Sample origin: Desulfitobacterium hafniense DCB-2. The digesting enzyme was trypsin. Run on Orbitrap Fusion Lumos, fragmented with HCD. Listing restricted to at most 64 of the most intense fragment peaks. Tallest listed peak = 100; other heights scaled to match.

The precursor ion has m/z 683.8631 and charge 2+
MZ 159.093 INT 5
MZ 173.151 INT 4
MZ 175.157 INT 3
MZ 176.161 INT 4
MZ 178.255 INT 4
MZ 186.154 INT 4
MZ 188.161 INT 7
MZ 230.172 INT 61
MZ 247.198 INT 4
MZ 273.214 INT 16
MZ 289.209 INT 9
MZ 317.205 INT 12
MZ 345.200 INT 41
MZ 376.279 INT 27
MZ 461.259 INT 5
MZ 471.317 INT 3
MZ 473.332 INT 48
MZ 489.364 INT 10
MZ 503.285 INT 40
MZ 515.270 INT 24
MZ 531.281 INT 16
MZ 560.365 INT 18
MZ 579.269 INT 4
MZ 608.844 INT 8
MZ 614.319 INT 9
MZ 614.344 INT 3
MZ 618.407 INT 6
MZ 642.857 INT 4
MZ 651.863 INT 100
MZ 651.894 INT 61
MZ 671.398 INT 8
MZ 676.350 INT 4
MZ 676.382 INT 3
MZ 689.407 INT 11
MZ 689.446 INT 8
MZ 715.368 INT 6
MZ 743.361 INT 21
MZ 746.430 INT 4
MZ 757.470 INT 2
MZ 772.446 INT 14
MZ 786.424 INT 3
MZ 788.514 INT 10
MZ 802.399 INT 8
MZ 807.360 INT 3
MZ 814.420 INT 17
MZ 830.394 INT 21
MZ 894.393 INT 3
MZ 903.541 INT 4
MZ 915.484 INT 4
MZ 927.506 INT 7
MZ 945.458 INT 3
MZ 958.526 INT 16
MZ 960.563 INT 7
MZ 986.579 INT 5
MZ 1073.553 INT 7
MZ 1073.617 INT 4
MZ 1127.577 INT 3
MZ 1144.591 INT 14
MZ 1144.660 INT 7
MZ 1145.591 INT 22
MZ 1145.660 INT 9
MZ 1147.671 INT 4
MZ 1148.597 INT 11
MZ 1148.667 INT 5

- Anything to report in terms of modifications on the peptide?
  Yes. To be listed: a TMT 6/10/11-plex tag on the N-terminus, oxidation on M3 and a TMT 6/10/11-plex tag on K7.

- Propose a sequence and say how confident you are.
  {"(tmt)-DWM(ox)ESPK(tmt)": "almost certain, 99%"}

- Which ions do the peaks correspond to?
  376.28 y1
473.33 y2
560.37 y3
689.41 y4
345.20 b1
531.28 b2
807.36 b4
894.39 b5
671.40 y4-H2O
772.45 y5-CH4SO
958.53 y6-CH4SO
614.32 b3-CH4SO
743.36 b4-CH4SO
830.39 b5-CH4SO
317.21 a1
503.29 a2
651.86 p-CH4SO 2+
159.09 imm(W)
230.17 cleaved tag
Apparently also in the isolation window: (tmt)-SM(ox)DVAEIK(tmt), charge 2, m/z 683.89; its peaks: y2 489.36, b3 579.27, y3 618.41, y4 689.45, y5 788.51, y6 903.54